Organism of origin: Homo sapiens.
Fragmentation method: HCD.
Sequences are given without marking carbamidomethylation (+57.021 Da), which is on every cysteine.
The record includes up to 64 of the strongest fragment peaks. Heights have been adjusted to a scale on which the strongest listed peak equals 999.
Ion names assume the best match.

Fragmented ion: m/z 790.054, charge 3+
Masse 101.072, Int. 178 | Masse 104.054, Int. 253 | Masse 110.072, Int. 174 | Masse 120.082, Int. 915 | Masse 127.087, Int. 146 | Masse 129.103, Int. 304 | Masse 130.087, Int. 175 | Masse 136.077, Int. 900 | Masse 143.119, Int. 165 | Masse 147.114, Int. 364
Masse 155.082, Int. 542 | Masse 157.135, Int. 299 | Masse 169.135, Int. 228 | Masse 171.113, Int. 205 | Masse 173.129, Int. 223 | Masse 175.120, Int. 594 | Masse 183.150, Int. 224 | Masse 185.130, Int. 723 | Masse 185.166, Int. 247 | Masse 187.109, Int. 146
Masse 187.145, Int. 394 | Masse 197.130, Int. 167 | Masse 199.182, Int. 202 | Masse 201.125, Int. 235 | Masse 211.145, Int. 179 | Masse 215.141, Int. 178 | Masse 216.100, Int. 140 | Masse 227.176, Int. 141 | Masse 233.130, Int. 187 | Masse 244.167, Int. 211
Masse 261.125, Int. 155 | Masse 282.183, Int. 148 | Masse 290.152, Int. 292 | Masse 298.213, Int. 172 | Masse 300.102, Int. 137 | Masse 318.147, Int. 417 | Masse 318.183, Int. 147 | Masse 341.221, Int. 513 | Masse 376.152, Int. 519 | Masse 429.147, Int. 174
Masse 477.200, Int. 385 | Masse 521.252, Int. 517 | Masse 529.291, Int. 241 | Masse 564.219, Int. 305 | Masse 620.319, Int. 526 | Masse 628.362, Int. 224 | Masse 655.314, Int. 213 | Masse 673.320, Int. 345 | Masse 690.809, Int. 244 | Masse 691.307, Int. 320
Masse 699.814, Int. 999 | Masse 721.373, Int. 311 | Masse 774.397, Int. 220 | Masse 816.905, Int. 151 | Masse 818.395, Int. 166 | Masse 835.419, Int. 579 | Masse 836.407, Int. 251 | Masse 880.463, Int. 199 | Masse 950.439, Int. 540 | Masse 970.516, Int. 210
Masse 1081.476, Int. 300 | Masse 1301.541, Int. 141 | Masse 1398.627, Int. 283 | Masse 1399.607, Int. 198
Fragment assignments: y1 at 175.120, y4 at 521.252, y4++ at 261.125, y5 at 620.319, y6 at 721.373, y7 at 835.419, y8 at 950.439, y9 at 1081.476, y11 at 1301.541, y12 at 1398.627, y12++ at 699.814, b2 at 185.130, b3 at 298.213, b7 at 774.397, b9 at 970.516, y7-NH3 at 818.395, y12-H2O++ at 690.809, y12-NH3++ at 691.307, a2 at 157.135, internal PG-CO at 127.087, internal PG at 155.082, internal PV-CO at 169.135, internal TV-CO at 173.129, internal LP-CO at 183.150, internal PV at 197.130, internal TV at 201.125, internal LP at 211.145, internal NT at 216.100, internal ALP at 282.183, internal PGY at 318.147, internal PYD at 376.152, internal PYDT at 477.200, internal PYDTPV at 673.320, imm. M at 104.054, imm. Y at 136.077
Suggested sequence: LALPYDTPVPGYMN[+0.9840]NTVNTMR
Confidence in the match: 0.90
Runners-up: LALPYDTPVPGYMNN[+0.9840]TVNTMR (prob. 0.05)
Too few site-determining ions to place the modification firmly.
Modifications: deamidation on N14; Molecular formula: C104H162N26O33S2; Explained intensity: 63%; Cleavages seen: 12 of 20; Source protein: Glycogen phosphorylase, liver form (PYGL, P06737); Measured neutral mass: 2367.140 Da